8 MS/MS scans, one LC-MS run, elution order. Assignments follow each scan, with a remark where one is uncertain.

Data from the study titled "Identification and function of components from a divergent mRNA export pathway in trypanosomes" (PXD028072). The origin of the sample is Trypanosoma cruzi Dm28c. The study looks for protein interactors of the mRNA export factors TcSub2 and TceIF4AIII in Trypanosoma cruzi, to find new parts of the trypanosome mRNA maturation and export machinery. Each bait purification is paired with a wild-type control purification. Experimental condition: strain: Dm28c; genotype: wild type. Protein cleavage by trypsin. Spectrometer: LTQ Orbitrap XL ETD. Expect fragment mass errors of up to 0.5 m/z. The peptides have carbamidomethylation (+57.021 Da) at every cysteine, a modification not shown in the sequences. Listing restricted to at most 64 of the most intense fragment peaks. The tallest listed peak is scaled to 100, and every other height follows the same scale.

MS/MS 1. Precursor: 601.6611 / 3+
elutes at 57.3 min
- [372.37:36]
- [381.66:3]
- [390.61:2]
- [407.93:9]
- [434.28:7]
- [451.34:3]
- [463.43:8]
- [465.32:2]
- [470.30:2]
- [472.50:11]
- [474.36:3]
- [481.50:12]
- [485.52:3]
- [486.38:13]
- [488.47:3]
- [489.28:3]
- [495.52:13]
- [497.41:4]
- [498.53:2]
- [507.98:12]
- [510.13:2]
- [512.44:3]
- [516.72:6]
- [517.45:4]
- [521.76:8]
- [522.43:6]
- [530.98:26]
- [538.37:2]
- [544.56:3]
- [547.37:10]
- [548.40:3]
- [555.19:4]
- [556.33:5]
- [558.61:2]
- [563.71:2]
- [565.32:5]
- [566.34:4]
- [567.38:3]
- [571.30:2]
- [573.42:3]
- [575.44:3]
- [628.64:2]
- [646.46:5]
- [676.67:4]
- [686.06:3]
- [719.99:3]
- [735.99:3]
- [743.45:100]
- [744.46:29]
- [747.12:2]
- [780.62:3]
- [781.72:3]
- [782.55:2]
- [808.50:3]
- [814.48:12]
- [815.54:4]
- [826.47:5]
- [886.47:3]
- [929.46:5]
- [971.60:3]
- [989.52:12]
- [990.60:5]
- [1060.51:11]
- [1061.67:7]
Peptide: [+27.9949]-IHFVLTSYAPVISAEK
P(correct): 0.15
Close rivals: IHFVLTS[+27.9949]YAPVISAEK (prob. 0.15); IHFVLT[+27.9949]SYAPVISAEK (prob. 0.10)
Peak annotations for the leading candidate: 743.45 y7, 372.37 y7(2+), 744.46 y7+i, 530.98 b9(2+), 486.38 b8-H2O(2+), 495.52 b8(2+), 989.52 b8, 814.48 y8, 1060.51 b9, 547.37 y5, 407.93 y8(2+), 521.76 b9-H2O(2+), 434.28 y4, 1061.67 b9+i, 646.46 y6, 990.60 b8+i, 826.47 b7, 815.54 y8+i, 808.50 b7-H2O, 489.28 y9(2+), 548.40 y5+i

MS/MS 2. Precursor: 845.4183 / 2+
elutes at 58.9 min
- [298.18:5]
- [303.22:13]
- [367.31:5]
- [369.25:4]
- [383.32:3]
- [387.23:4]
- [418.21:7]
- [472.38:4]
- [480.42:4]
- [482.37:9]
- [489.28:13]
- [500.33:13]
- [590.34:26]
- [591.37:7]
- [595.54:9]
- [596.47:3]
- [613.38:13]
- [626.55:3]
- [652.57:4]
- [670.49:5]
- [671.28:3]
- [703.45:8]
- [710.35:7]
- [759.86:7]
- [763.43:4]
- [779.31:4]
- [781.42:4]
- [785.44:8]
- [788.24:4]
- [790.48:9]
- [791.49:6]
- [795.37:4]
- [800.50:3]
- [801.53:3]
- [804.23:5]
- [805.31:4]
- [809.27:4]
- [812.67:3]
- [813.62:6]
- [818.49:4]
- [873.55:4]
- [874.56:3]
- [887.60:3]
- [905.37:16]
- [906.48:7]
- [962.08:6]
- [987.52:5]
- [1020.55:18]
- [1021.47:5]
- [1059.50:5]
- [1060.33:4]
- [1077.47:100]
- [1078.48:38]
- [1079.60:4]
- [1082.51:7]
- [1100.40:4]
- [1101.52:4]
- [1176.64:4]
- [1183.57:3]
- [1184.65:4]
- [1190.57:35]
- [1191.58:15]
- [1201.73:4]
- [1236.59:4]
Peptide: ALDSLLGDSS[+27.9949]LTADQR
P(correct): 0.55
Close rivals: ALDSLLGDS[+27.9949]SLTADQR (prob. 0.35)
Peak annotations for the leading candidate: 1077.47 y10, 1078.48 y10+i, 1190.57 y11, 590.34 y5, 1020.55 y9, 905.37 y8, 1191.58 y11+i, 613.38 b6, 489.28 y4, 500.33 b5, 303.22 y2, 482.37 b5-H2O, 703.45 y6, 785.44 b8, 591.37 y5+i, 1082.51 b11-H2O, 418.21 y3, 906.48 y8+i, 987.52 b10, 1059.50 y10-H2O, 670.49 b7, 1021.47 y9+i, 387.23 b4, 1201.73 b12, 818.49 y7, 369.25 b4-H2O, 1060.33 y10-H2O+i, 800.50 y7-H2O, 1183.57 b12-H2O

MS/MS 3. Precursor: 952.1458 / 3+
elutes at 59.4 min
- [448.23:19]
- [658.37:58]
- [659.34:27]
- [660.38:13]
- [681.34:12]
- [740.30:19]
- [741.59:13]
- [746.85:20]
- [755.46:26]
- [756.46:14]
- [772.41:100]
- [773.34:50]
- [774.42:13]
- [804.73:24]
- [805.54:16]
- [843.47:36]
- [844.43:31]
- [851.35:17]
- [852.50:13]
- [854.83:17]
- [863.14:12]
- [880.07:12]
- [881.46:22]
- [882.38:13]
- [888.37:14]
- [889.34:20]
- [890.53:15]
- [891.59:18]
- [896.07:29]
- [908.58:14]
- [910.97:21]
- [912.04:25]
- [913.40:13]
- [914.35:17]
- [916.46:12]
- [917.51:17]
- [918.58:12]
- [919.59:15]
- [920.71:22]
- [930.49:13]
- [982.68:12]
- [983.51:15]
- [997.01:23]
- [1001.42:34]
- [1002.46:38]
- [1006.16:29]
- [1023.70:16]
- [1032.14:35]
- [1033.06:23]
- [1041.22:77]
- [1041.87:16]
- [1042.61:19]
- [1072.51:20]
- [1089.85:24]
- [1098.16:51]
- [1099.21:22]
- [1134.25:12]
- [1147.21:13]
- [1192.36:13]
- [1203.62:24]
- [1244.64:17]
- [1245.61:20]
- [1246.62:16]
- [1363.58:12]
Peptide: NFNPVHPLYNDVVVGDAASANPILCR at M+2
P(correct): 0.90
Peak annotations: 772.41 y6, 1041.22 b20(2+), 658.37 y5, 1098.16 b21(2+), 773.34 y6+i, 843.47 y7, 1032.14 b20-H2O(2+), 1001.42 y9, 659.34 y5+i, 755.46 b13(2+) or y6-NH3, 1072.51 y10 or y20(2+), 448.23 y3, 1244.64 y12, 983.51 y9-H2O, 919.59 b8, 930.49 y8

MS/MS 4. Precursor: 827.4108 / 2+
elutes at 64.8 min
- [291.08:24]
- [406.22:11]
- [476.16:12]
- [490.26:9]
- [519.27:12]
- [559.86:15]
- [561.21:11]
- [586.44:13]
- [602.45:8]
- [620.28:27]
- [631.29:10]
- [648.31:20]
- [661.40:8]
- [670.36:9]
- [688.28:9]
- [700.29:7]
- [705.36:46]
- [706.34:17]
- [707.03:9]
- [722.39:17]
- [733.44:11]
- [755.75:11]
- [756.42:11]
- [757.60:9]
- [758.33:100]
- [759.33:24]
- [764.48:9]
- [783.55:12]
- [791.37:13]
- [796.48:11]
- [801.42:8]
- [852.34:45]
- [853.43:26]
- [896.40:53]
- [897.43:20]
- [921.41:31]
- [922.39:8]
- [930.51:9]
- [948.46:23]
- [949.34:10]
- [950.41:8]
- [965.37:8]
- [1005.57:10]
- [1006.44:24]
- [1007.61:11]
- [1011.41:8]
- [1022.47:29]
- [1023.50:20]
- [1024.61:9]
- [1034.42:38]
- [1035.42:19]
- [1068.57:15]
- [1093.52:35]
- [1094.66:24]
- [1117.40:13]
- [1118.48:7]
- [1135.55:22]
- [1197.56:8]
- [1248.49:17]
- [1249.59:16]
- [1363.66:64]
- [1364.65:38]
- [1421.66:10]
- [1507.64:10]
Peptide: AEMDIAGLFGSASEVR at M+1
P(correct): 0.90
Peak annotations: 705.36 y7, 852.34 y8, 1093.52 y11, 1022.47 y10, 853.43 y8+i, 1094.66 y11+i, 948.46 b9, 1135.55 a12, 648.31 y6, 1023.50 y10+i, 706.34 y7+i, 791.37 y15(2+), 561.21 y5, 949.34 b9+i, 1005.57 b10 or y10-NH3, 631.29 b6, 490.26 y4, 688.28 b7, 661.40 y13(2+), 801.42 b8, 965.37 y9

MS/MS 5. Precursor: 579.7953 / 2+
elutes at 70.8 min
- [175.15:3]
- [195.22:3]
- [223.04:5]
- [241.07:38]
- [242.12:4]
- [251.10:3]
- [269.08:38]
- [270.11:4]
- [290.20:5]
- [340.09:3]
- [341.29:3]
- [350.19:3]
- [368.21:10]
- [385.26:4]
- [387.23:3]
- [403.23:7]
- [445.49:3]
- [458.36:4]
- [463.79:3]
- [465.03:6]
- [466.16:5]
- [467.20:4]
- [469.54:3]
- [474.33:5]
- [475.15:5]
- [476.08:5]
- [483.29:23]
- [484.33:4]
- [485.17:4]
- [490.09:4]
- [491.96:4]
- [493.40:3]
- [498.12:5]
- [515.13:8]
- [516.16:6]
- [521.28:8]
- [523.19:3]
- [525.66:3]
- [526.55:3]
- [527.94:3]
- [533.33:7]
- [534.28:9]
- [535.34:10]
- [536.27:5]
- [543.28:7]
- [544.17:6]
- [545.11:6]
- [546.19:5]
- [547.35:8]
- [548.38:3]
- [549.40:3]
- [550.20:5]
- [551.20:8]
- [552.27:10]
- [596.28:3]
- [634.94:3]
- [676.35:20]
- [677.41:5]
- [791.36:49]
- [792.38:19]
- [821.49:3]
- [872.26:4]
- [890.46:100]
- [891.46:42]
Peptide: [+26.0157]-EIVDLCLDR
P(correct): 0.70
Peak annotations: 890.46 y7, 791.36 y6, 891.46 y7+i, 269.08 b2, 241.07 a2, 483.29 b4, 676.35 y5, 792.38 y6+i, 368.21 b3, 403.23 y3, 677.41 y5+i, 290.20 y2, 484.33 b4+i, 385.26 y3-H2O, 596.28 b5, 175.15 y1, 350.19 b3-H2O, 251.10 b2-H2O

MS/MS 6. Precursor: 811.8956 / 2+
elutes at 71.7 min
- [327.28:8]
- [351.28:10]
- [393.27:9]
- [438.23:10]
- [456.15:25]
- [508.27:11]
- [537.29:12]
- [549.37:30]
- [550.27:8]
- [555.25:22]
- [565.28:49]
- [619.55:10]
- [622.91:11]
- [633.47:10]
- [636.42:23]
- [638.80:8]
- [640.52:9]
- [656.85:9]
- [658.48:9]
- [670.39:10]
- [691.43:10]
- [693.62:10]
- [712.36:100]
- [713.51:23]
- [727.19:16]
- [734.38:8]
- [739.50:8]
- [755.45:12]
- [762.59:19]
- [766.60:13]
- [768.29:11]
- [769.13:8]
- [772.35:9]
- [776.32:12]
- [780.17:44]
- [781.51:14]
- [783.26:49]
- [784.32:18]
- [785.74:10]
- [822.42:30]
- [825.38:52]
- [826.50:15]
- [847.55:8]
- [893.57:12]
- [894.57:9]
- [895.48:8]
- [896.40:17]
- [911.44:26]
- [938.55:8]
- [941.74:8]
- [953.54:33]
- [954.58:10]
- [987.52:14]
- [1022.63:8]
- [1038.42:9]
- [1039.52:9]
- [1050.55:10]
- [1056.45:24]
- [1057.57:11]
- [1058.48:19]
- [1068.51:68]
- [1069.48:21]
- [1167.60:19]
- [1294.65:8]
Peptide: [+42.0106]-LGNEVDGAIFGDAFR
P(correct): 0.60
Peak annotations: 712.36 y6, 1068.51 y10, 825.38 y7, 565.28 y5, 953.54 y9, 911.44 b9, 456.15 b4, 713.51 y6+i, 555.25 b5, 1069.48 y10+i, 1058.48 b10, 1167.60 y11, 896.40 y8, 727.19 b7, 826.50 y7+i, 537.29 b5-H2O, 508.27 y4, 670.39 b6, 438.23 b4-H2O, 954.58 y9+i, 393.27 y3, 734.38 y14(2+), 327.28 b3

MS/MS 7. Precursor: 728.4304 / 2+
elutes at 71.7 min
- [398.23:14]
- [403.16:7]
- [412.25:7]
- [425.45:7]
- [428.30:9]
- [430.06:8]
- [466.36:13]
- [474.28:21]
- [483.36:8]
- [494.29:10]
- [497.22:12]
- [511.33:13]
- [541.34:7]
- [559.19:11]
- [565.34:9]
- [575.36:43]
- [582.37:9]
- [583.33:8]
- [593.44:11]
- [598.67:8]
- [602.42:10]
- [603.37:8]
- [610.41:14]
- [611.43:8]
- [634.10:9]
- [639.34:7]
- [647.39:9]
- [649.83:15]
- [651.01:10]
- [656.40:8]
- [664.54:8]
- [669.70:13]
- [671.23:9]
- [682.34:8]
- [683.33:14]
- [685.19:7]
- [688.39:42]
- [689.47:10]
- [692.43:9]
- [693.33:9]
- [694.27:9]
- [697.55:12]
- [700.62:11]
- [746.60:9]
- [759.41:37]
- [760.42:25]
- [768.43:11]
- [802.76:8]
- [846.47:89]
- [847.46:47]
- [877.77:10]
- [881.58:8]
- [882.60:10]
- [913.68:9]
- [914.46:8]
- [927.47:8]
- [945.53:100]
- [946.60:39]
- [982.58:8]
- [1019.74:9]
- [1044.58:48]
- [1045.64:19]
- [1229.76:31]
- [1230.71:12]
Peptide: LIGQVVSALTAS[+27.9949]LR
P(correct): 0.85
Peak annotations: 945.53 y9, 846.47 y8, 1044.58 y10, 847.46 y8+i, 575.36 y5, 688.39 y6, 946.60 y9+i, 759.41 y7, 1229.76 y12, 474.28 y4, 1045.64 y10+i, 610.41 b6, 511.33 b5, 1230.71 y12+i, 697.55 b7, 593.44 b6-NH3, 768.43 b8, 689.47 y6+i, 494.29 b5-NH3, 582.37 a6, 881.58 b9, 483.36 a5, 982.58 b10, 927.47 y9-H2O, 412.25 b4, 403.16 y3

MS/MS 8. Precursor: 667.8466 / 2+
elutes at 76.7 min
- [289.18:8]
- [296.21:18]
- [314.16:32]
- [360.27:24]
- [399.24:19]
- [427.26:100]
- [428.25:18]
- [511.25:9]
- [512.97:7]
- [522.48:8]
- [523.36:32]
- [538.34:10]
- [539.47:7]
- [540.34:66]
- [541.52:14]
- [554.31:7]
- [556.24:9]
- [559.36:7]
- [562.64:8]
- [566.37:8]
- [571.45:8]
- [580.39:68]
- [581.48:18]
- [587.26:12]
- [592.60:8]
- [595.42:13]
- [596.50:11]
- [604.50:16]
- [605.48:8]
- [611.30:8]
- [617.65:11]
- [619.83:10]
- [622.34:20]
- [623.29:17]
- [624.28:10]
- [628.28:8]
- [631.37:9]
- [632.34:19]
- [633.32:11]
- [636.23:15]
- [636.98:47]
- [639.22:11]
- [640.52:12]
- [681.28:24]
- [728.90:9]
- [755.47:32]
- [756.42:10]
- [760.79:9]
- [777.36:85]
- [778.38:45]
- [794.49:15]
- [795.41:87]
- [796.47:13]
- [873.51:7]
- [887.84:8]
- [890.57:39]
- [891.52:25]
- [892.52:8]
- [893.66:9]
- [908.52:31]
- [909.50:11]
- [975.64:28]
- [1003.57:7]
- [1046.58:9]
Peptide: [+27.9949]-VWLLNTGYAGGR
P(correct): 0.90
Peak annotations: 427.26 b3, 795.41 y8, 580.39 y6, 540.34 b4, 523.36 y5, 755.47 b6, 314.16 b2, 908.52 y9, 975.64 b8, 360.27 y4, 681.28 y7, 399.24 a3, 428.25 b3+i, 581.48 y6+i, 296.21 b2-H2O, 604.50 y11(2+), 794.49 b7-H2O, 541.52 b4+i, 796.47 y8+i, 909.50 y9+i, 756.42 b6+i, 1046.58 b9, 289.18 y3, 522.48 b4-H2O, 1003.57 y10-H2O